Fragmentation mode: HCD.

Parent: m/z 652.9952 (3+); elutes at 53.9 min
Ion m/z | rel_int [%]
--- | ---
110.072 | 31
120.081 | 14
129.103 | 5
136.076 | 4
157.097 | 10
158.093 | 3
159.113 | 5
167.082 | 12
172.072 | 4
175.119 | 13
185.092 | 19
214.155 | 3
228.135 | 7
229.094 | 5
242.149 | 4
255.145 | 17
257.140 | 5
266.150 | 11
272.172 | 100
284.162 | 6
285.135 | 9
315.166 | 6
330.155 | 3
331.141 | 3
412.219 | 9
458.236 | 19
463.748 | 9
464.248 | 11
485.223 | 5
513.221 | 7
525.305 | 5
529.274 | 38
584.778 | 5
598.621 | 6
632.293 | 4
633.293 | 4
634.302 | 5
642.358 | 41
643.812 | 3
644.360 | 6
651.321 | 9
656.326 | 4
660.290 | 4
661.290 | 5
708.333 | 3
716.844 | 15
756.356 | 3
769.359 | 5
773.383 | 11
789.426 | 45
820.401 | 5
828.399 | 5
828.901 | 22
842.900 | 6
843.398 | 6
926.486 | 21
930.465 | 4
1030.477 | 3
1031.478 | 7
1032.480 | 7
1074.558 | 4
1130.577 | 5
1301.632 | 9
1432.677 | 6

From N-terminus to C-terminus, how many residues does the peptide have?
18 residues.

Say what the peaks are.
y1 +R at 175.119, y2 +P at 272.172, y4 +GE at 458.236, y5 +A at 529.274, y6 +L at 642.358, y7 +F at 789.426, y8 +H at 926.486, y8^2 at 463.748, y10 +GF at 1130.577, y12 +GN at 1301.632, y12^2 at 651.321, y13 +M at 1432.677, y13^2 at 716.844, y14^2 +L at 773.383, y17^2 +SVQ at 930.465, b2 +PS at 185.092, b3 +V at 284.162, b4 +Q at 412.219, b5 +L at 525.305, b11^2 at 584.778, y1-17 at 158.093, y2-17 at 255.145, y13-17^2 at 708.333, y15-17^2 at 828.901, b2-18 at 167.082, b3-18 at 266.150, a2 at 157.097, internal-GN at 172.072, internal-QL-28 at 214.155, internal-VQ at 228.135, internal-GNG at 229.094, internal-QL at 242.149, internal-FH-28 at 257.140, internal-FH at 285.135, internal-SVQ at 315.166, Imm-H at 110.072, Imm-F at 120.081

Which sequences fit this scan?
PSVQLMGNGFHFLAGEPR - 0.99

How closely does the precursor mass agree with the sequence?
The mass error is -2.0 ppm, as the calculated m/z is 652.9965.

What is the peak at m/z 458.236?
The ion observed at m/z 458.236 is y4. It represents the last 4 residues (GEPR), charge 1+.